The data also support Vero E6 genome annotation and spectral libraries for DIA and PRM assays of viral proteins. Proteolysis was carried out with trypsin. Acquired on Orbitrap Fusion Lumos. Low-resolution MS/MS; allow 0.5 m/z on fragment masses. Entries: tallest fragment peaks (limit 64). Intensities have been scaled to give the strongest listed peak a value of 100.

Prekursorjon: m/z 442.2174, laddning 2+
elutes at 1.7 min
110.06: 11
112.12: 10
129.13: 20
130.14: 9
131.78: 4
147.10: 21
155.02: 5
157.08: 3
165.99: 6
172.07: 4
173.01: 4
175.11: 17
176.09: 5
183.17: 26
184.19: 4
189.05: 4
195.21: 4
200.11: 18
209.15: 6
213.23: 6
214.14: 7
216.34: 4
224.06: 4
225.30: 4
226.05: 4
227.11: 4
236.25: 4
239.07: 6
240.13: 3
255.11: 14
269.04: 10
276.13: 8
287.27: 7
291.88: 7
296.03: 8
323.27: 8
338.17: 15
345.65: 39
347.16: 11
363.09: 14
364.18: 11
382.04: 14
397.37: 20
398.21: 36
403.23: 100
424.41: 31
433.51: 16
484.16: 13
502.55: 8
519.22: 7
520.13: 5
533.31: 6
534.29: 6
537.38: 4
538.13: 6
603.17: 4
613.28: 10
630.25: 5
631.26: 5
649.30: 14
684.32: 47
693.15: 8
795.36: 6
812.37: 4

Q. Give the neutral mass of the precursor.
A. Subtract 1.00728 from the m/z and multiply the result by 2: 882.420 Da.

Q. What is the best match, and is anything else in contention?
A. AQAEHAEK, 99%

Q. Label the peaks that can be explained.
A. 147.10 y1 +K; 276.13 y2 +E; 347.16 y3 +A; 484.16 y4 +H; 613.28 y5 +E; 684.32 y6 +A; 812.37 y7 +Q; 200.11 b2 +AQ; 537.38 b5 +AEH; 129.13 y1-H2O; 795.36 y7-NH3; 183.17 b2-NH3; 519.22 b5-H2O; 172.07 a2; 433.51 parent-H2O(2+); 110.06 Imm-H

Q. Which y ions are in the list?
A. y1, y2, y3, y4, y5, y6 and y7.

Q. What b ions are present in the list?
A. b2 and b5.

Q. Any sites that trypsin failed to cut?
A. No.